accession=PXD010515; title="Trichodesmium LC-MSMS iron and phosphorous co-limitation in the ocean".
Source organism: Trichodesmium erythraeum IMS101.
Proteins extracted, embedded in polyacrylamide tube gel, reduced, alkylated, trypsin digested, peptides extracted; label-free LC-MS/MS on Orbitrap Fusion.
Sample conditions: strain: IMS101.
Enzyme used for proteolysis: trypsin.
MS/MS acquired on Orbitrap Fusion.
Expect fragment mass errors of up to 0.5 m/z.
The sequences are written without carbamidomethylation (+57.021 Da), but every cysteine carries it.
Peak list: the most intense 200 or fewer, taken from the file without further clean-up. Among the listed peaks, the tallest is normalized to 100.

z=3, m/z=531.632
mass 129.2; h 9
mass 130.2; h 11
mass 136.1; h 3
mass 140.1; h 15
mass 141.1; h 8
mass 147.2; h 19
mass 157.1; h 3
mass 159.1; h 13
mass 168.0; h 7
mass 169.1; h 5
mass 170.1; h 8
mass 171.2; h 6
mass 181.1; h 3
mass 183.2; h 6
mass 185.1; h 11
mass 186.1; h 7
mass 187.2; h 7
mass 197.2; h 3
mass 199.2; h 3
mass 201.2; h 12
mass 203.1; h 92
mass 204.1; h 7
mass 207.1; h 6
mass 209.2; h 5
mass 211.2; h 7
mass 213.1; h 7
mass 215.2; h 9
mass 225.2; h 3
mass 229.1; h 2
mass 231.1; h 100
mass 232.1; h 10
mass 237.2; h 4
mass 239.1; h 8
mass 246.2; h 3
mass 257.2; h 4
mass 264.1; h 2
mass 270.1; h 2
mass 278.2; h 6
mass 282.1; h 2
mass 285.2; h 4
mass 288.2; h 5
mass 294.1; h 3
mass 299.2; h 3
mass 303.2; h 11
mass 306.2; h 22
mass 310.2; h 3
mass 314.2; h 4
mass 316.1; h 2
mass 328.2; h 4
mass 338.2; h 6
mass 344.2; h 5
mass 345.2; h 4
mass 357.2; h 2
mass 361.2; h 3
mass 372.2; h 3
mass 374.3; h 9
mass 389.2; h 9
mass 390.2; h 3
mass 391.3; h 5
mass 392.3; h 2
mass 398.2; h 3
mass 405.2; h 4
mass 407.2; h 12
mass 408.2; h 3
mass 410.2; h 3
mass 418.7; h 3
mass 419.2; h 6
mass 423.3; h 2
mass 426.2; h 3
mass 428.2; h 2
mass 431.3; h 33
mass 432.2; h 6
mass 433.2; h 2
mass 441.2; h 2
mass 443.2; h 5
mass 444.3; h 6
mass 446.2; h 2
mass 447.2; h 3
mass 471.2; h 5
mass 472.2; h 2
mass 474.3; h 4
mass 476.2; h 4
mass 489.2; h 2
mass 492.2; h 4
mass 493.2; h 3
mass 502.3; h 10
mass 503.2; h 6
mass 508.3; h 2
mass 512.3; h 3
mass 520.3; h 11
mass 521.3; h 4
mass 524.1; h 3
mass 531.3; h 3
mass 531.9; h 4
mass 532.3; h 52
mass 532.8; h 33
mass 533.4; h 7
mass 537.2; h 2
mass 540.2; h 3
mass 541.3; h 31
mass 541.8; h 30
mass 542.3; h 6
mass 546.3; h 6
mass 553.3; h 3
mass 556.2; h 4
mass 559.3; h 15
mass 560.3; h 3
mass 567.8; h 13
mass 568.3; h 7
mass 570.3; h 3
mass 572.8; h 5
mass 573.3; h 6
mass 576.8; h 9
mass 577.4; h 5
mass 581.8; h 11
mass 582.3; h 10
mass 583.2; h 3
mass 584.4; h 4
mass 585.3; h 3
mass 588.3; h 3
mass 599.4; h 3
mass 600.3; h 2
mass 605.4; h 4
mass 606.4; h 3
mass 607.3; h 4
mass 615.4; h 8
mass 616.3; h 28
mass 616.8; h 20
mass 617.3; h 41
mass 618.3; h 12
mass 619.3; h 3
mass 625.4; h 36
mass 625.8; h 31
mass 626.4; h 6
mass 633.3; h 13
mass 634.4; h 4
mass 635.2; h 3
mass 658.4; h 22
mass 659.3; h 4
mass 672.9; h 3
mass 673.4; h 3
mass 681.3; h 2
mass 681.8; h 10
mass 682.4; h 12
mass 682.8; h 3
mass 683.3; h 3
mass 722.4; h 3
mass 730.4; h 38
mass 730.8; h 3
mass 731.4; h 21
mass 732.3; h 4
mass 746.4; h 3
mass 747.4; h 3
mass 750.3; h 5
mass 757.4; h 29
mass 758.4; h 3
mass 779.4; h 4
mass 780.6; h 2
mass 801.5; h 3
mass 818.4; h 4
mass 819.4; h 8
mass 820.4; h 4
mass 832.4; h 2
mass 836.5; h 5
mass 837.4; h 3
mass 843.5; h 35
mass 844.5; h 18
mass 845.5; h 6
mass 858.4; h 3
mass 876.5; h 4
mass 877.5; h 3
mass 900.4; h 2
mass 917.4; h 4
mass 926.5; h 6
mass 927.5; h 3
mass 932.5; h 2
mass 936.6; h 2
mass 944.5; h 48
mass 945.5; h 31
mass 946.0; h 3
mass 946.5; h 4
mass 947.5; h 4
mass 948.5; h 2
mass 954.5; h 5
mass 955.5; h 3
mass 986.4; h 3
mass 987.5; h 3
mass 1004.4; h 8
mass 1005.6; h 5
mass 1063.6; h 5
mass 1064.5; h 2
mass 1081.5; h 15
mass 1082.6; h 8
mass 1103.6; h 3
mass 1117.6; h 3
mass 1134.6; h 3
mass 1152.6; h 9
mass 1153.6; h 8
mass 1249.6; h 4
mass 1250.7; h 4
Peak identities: 147.2: y1; 246.2: y2; 303.2: y3; 374.3: y4; 431.3: y5; 617.3: y6; 730.4: y7; 843.5: y8; 944.5: y9; 1081.5: y10; 541.3: y10(2+); 1152.6: y11; 576.8: y11(2+); 625.4: y12(2+); 682.4: y13(2+); 231.1: b2; 344.2: b3; 441.2: b4; 512.3: b5; 750.3: b7; 581.8: b10(2+); 567.8: y11-H2O(2+); 616.3: y12-H2O(2+); 203.1: a2; 159.1: imm(W); 618.3: y6 isotope; 844.5: y8 isotope; 945.5: y9 isotope; 1082.6: y10 isotope
Proposed sequence: TEIPAHTILWGAGVK
Confidence in the match: confident
Molecular formula: C74H117N19O20
Calculated mass: 1591.8722 Da
Explained intensity: 41%
Bonds covered: 13 of 14
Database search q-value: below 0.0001
Source protein: NADH:ubiquinone reductase (non-electrogenic) (Tery_2062, Q113M1)
Residues: 262-276
Species: Trichodesmium erythraeum
Observed mass: 1591.874 Da
Order taken from the database: T1-E2